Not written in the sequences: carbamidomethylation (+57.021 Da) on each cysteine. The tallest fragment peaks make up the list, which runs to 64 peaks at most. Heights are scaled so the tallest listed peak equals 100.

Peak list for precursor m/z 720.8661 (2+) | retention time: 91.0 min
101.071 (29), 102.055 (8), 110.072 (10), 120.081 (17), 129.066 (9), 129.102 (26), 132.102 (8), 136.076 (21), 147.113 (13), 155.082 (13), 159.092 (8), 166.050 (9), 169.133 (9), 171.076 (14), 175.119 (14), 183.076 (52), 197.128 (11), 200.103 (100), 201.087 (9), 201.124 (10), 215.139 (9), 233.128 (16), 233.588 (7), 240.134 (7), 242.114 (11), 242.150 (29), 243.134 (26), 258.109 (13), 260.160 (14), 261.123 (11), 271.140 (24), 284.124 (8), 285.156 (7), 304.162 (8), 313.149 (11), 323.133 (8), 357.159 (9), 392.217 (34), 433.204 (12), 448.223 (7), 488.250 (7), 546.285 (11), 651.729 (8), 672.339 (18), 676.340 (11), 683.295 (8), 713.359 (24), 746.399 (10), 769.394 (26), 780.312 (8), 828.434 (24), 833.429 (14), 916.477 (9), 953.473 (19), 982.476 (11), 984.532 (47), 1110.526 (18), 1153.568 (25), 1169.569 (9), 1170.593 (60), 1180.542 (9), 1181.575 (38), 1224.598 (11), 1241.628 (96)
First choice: AQAGEGVRPSPMQL 99%
Modified residues: none; Molecular formula: C60H101N19O20S; Calculated monoisotopic mass: 1439.7191 Da; Error: -1.0 ppm; From protein: Pyridoxal kinase (PDXK, O00764); Organism: Homo sapiens; Observed mass: 1439.718 Da; Termini: one end was not made by the enzyme; Order taken from the database: A1-Q2, G4-E5, G6-V7, P9-S10, P11-M12
Identified fragments:
101.071 29 immonium Q
102.055 8 immonium E
110.072 10 ?
120.081 17 ?
129.066 9 internal-AG
129.102 26 ?
132.102 8 y1
136.076 21 ?
147.113 13 ?
155.082 13 ?
159.092 8 ?
166.050 9 ?
169.133 9 ?
171.076 14 ?
175.119 14 ?
183.076 52 b2-NH3
197.128 11 ?
200.103 100 b2
201.087 9 ?
201.124 10 ?
215.139 9 ?
233.128 16 ?
233.588 7 ?
240.134 7 ?
242.114 11 ?
242.150 29 y2-H2O
243.134 26 y2-NH3
258.109 13 internal-AGE
260.160 14 y2
261.123 11 ?
271.140 24 b3
284.124 8 ?
285.156 7 ?
304.162 8 ?
313.149 11 ?
323.133 8 ?
357.159 9 internal-PMQ
392.217 34 ?
433.204 12 ?
448.223 7 ?
488.250 7 y4
546.285 11 ?
651.729 8 ?
672.339 18 y6
676.340 11 y13-H2O²⁺
683.295 8 ?
713.359 24 ?
746.399 10 ?
769.394 26 b8
780.312 8 ?
828.434 24 y7
833.429 14 ?
916.477 9 ?
953.473 19 b10
982.476 11 ?
984.532 47 y9
1110.526 18 ?
1153.568 25 y11-NH3
1169.569 9 ?
1170.593 60 y11
1180.542 9 ?
1181.575 38 b12
1224.598 11 y12-NH3
1241.628 96 y12

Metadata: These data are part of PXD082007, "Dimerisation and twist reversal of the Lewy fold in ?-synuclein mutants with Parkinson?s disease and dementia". The biological source of the sample is Homo sapiens. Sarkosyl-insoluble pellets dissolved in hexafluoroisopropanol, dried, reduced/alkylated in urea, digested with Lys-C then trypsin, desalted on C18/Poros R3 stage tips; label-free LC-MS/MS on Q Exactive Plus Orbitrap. Conditions of this sample: material: brain; extract: sarkosyl-insoluble fraction; clinical group: Parkinson's disease; method: label-free LC-MS/MS, Q Exactive Plus. Peptides were produced with trypsin as the protease. The peptide ions were fragmented by HCD.